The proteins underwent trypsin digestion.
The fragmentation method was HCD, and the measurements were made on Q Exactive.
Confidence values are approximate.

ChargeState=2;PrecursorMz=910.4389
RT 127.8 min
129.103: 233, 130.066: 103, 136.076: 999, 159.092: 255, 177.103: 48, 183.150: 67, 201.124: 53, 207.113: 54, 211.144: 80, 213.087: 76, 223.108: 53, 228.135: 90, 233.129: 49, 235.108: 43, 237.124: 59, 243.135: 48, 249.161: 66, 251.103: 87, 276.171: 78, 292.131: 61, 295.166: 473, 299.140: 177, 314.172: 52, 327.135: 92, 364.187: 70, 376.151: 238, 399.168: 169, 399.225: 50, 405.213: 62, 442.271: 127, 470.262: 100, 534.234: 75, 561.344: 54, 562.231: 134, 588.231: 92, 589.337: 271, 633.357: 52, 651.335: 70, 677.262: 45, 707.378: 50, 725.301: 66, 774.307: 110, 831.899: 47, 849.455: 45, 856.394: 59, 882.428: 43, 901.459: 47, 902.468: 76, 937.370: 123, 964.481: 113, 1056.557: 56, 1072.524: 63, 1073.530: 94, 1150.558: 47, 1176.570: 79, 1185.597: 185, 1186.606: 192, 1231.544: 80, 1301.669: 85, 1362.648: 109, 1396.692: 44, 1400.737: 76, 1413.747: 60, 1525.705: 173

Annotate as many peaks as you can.
295.166 -> y2; 856.394 -> y6; 1231.544 -> y9; 276.171 -> b2; 405.213 -> b3; 589.337 -> b5; 849.455 -> b7; 964.481 -> b8; 1176.570 -> b10; 1362.648 -> b11; 1525.705 -> b12; 561.344 -> a5; 314.172 -> int(ELA); 376.151 -> int(PYD); 399.168 -> int(PDW); 442.271 -> int(KELA); 562.231 -> int(PDWY); 588.231 -> int(PYDPD); 725.301 -> int(PDWYY); 136.076 -> imm Y; 159.092 -> imm W

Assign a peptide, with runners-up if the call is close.
FKELAPYDPDWYYI (confidence 0.99)

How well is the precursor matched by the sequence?
We calculate m/z 910.4325, so the error is +7.0 ppm.

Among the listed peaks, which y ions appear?
y2, y6 and y9.

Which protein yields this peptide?
40S ribosomal protein S19 (NEMVEDRAFT_v1g172396, A7SN77), residues 43 to 56.